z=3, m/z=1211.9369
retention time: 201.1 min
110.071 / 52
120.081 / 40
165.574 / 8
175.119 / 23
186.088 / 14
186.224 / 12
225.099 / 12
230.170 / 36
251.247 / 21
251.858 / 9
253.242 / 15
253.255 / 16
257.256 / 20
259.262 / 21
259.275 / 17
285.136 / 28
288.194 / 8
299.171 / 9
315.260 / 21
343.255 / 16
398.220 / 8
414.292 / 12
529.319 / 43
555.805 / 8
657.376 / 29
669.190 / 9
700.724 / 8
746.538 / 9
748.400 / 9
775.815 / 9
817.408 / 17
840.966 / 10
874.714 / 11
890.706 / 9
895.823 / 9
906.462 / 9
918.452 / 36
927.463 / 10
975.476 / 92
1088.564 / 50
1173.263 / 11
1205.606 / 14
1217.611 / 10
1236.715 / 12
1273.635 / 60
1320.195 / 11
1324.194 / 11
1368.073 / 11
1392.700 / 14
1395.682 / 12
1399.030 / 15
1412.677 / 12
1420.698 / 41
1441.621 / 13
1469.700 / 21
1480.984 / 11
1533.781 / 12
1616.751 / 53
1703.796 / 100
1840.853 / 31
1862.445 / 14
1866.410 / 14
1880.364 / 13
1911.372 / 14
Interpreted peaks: {"y1 +R": 175.12, "y6": 748.40, "y14": 1412.68, "y15 +G": 1469.70, "y16 +F": 1616.75, "y17 +S": 1703.80, "y18 +H": 1840.85, "b1 +(+229.16)-L": 343.26, "b2 +A": 414.29, "b3 +D": 529.32, "b4 +Q": 657.38, "b5 +C(+57.02)": 817.41, "b6 +T": 918.45, "b7 +G": 975.48, "b8 +L": 1088.56, "b10 +QG": 1273.64, "b11 +F": 1420.70, "b12 +L": 1533.78, "a1": 315.26, "internal QG": 186.09, "internal HS": 225.10, "internal FH": 285.14, "internal GLQ": 299.17, "internal IFH": 398.22, "Imm-H": 110.07, "Imm-F": 120.08, "whole tag": 230.17}
Interpretation: (+229.16)-LADQC(+57.02)TGLQGFLIFHSFGGGTGSGFTSLLMER (prob. 99%)
PTMs: a TMT 6/10/11-plex tag on the N-terminus and carbamidomethylation on C5 | Elemental formula: C159[13C]4H250N41[15N]O48S2 | Mass error: -1.9 ppm | Cleavages seen: 18 of 31 | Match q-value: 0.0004 | Neutral mass: 3632.789 Da

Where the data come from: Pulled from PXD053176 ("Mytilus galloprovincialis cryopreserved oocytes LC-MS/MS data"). The sample analysed here came from Mytilus galloprovincialis. Sample details: material: oocytes; multiplexed conditions: seawater control, DMSO 1.5 M, ethylene glycol 1.5 M, each cryoprotectant with flash freezing or monitored slow freezing; fraction: 8. The digestion used trypsin. Data were collected on LTQ Orbitrap Elite.